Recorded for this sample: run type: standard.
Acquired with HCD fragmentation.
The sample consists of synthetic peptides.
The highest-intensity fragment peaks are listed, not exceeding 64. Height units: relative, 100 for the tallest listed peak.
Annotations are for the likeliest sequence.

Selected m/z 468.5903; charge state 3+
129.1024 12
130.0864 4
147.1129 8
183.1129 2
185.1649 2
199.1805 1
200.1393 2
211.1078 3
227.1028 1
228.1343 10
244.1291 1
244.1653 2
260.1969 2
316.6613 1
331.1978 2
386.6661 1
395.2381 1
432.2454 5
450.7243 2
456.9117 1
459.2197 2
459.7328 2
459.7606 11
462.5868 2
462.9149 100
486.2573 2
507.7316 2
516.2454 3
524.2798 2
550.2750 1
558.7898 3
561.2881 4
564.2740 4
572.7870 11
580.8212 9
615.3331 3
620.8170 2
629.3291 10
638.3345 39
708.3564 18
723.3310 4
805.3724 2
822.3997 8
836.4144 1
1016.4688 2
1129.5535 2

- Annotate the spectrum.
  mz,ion
129.1024,y1-H2O
130.0864,y1-NH3
147.1129,y1
227.1028,b2-NH3
244.1291,b2
260.1969,y2
395.2381,y6++
450.7243,b7++
459.7606,y7++
462.5868,precursor-H2O+++
462.9149,precursor-NH3+++
486.2573,b4
507.7316,b8-NH3++
516.2454,b8++
524.2798,y8++
564.2740,b9-NH3++
572.7870,b9++
580.8212,y9++
620.8170,b10-NH3++
629.3291,b10++
638.3345,y10++

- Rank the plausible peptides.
  KDLEEREMLLK
Reliability: 99%

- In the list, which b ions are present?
  b2, b4, b7, b8, b9 and b10.